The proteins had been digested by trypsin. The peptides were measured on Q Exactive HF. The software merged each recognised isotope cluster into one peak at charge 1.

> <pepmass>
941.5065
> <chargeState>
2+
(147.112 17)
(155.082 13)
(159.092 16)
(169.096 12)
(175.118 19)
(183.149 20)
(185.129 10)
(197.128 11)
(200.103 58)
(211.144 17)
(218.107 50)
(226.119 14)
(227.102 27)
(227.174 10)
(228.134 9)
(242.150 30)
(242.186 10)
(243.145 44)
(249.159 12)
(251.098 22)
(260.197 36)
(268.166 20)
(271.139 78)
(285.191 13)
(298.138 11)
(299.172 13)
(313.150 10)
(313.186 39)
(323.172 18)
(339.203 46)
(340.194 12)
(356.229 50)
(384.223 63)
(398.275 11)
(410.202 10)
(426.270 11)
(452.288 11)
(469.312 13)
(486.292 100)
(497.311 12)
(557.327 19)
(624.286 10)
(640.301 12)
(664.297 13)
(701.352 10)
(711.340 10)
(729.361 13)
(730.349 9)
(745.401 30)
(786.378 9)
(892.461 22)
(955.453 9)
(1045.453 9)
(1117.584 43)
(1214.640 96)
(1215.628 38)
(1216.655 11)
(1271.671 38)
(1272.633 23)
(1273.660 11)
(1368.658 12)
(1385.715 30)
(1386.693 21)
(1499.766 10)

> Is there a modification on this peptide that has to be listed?
No, none to report.

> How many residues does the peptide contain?
A total of 19 residues.

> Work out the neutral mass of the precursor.
Applying (m/z − 1.00728) × 2 yields 1880.998 Da.

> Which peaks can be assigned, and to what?
y1 at 147.11, GP internal at 155.08, AP internal at 169.10, AL internal at 185.13, b3 at 200.10, PQ internal at 226.12, PE internal at 227.10, LL internal at 227.17, LN internal at 228.13, GAL internal at 242.15, y2-H2O at 242.19, a4 at 243.15, y2 at 260.20, b4 at 271.14, APE internal at 298.14, AGAL internal at 313.19, PPQ internal at 323.17, a5 at 356.23, b5 at 384.22, a6 at 469.31, y4 at 486.29, b6 at 497.31, y5 at 557.33, y7 at 745.40, y10 at 1117.58, y11 at 1214.64, y12 at 1271.67, y13 at 1385.72

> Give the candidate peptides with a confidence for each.
AAGALLNGPPQFSTAPEIK
How sure: 99%

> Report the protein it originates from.
CCR4-NOT transcription complex subunit 3 (CNOT3, O75175), residues 517 to 535.

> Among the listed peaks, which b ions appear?
b3, b4, b5 and b6.